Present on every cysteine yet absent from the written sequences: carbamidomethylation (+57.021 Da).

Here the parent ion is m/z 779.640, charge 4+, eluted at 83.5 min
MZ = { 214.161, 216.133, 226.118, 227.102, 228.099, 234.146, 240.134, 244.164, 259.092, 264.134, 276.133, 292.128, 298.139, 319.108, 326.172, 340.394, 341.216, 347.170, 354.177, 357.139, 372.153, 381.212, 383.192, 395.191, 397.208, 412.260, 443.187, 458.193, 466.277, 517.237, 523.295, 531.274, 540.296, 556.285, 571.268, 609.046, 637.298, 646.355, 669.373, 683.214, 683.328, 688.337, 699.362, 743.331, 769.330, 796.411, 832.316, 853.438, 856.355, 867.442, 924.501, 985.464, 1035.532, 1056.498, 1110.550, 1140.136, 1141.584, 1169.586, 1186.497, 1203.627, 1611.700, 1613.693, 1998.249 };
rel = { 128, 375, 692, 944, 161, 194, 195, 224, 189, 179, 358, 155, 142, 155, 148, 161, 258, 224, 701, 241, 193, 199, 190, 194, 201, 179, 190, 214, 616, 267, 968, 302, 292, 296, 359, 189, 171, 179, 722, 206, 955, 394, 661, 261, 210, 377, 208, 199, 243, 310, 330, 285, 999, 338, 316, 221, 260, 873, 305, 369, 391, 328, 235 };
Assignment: SFREPAPAEALPQQYPEPAPAALCGPPPR at M+1
Est. probability: 0.45
Not ruled out: SFREPAPAEALPQQ[+0.9840]YPEPAPAALCGPPPR [0.25]; SFREPAPAEALPQ[+0.9840]QYPEPAPAALCGPPPR [0.20]
Annotation for the first candidate: y4 = 466.277 | y5 +G = 523.295 | y6 +C = 683.328 | y7 +L = 796.411 | y8 +A = 867.442 | y10 +PA = 1035.532 | y12 +PA = 1203.627 | b6 = 688.337 | b9 +PAE = 985.464 | b10 +A = 1056.498 | b11 +L = 1169.586 | int. APA = 240.134 | int. EPA = 298.139 | int. PQQ = 354.177 | int. EPAP = 395.191 | int. PQQY = 517.237 | int. PQQYPE = 743.331

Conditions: The biological material was derived from Homo sapiens. Peptides were produced with trypsin as the protease. Fragmentation used: HCD.